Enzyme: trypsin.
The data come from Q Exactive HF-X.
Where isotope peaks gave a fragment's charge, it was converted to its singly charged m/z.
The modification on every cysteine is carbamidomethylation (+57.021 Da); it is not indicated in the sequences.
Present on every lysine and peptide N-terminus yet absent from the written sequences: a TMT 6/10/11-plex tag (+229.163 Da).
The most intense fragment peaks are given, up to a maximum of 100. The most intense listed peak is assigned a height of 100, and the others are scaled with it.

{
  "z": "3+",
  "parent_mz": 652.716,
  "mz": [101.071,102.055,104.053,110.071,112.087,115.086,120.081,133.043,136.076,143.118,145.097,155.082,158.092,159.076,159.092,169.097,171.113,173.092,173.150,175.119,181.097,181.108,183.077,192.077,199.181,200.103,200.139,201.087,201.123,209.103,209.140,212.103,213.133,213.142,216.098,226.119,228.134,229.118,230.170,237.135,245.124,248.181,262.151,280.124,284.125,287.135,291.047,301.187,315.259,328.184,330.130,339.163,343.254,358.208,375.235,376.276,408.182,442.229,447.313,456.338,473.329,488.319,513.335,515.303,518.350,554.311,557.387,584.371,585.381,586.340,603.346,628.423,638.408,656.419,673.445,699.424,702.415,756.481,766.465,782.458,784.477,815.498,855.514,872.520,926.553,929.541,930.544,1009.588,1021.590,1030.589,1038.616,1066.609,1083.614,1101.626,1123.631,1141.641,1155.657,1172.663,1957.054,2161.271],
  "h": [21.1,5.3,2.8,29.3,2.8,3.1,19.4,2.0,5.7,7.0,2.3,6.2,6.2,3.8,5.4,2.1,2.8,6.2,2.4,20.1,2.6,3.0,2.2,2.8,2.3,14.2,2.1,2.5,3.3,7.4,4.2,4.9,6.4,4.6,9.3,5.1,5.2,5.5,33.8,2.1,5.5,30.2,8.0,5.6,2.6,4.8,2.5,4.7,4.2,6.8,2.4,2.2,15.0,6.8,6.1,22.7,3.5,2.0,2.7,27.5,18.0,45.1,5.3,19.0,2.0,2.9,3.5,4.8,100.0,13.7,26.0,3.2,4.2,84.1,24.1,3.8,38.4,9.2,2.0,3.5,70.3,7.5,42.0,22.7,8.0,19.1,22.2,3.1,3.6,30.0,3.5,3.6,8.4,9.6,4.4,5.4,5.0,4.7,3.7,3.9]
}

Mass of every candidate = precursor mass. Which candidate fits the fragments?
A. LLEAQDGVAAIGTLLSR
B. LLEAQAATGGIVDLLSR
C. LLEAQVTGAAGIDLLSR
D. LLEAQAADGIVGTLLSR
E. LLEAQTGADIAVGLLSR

Candidate B. b and y ions matched to peaks: 10 for A, 20 for B, 11 for C, 14 for D and 10 for E.

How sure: 0.99
Interpreted peaks:
b_3	585.381
b_4	656.419
b_5	784.477
y_4	488.319
b_6	855.514
y_6	702.415
cleaved tag	230.170
y_10	1030.589
b_2	456.338
y_5	603.346
y_8	872.520
y_9 M+1	930.544
Imm-Q	101.071
y_1	175.119
y_9	929.541
b_1	343.254
AQ internal	200.103
y_11	1101.626
TGG internal	216.098
a_5	756.481
y_11-H2O	1083.614
b_7	926.553
y_2	262.151
y_7	815.498
GI-CO internal	143.118
y_3-NH3	358.208
y_1-NH3	158.092
AT-H2O internal	155.082
AT internal	173.092
y_3	375.235
y_2-NH3	245.124
DL internal	229.118
b_10	1141.641
Imm-E	102.055
GGI internal	228.134
ATGG internal	287.135
y_12	1172.663
b_10-H2O	1123.631
b_4-H2O	638.408
a_1	315.259
TG internal	159.076
b_9-H2O	1066.609
a_3	557.387
LS internal	201.123
a_4	628.423
b_8-H2O	1009.588
GI internal	171.113
Imm-R-NH3	112.087
EA internal	201.087
AT-CO internal	145.097
EA-H2O internal	183.077
b_5-H2O	766.465
LEAQ internal	442.229